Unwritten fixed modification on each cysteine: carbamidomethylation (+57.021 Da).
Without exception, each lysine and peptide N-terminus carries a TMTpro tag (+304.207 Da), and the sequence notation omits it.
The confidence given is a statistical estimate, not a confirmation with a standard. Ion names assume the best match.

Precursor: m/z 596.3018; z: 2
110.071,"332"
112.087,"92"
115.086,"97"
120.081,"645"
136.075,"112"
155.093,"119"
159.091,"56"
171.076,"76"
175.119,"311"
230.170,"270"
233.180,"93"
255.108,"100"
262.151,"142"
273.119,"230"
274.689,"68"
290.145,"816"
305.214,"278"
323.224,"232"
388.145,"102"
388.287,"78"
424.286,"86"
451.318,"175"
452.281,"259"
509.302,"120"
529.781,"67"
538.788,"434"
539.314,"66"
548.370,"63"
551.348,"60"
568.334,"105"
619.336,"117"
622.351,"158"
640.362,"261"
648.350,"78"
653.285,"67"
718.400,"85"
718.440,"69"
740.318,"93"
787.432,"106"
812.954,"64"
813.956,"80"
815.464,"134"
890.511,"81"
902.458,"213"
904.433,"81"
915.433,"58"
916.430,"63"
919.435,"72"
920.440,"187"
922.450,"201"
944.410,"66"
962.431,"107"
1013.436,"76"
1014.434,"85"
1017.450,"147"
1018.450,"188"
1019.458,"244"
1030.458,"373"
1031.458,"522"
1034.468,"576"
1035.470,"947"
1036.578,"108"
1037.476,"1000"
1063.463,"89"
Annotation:
| m/z | ion |
|---|---|
| 290.145 | y2 |
| 120.081 | imm F |
| 305.214 | tag ion |
| 640.362 | b3 |
| 452.281 | b1 |
| 273.119 | y2-NH3 |
| 902.458 | b5 |
| 622.351 | b3-H2O |
| 787.432 | b4 |
| 388.145 | y3-NH3 |
| 740.318 | y6 |
| 112.087 | imm R-NH3 |
| 424.286 | a1 |
| 529.781 | b6²⁺ |
| 653.285 | y5 |
| 539.314 | b2 |
Peptide call: FSTFDRD 99%
Precursor error: -0.2 ppm | Matched intensity: 28% | Bond coverage: 6 of 6 | Measured neutral mass: 1190.589 Da

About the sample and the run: The sample was obtained from Homo sapiens. The peptides result from digestion with trypsin. Acquisition details: instrument Orbitrap Exploris 480, fragmentation HCD.